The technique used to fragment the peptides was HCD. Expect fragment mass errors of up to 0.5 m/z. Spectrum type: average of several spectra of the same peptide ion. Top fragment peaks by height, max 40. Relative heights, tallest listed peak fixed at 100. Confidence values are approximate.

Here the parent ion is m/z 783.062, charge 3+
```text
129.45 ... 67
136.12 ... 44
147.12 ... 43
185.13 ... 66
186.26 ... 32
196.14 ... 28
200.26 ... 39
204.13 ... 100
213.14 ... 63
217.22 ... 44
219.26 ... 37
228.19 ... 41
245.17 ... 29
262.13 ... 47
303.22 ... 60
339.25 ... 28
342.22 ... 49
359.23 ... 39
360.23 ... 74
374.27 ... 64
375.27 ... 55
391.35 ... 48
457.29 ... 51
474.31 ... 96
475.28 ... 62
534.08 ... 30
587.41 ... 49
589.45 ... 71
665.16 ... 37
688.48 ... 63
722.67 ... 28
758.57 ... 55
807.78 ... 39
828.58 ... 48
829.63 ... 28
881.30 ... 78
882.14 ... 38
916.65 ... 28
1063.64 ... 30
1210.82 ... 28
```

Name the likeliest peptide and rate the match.
DPFNIFVADFDTHNLNIAVGK, 99%

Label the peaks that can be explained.
204.13 → y2
474.31 → b4
881.30 → y16++
360.23 → b3
185.13 → a2
374.27 → y4
213.14 → b2
303.22 → y3
342.22 → b3-H2O
587.41 → b5
828.58 → y8
147.12 → y1
807.78 → y15++
665.16 → y12++
534.08 → y10++
722.67 → y13++
196.14 → b2-NH3
829.63 → y8 iso1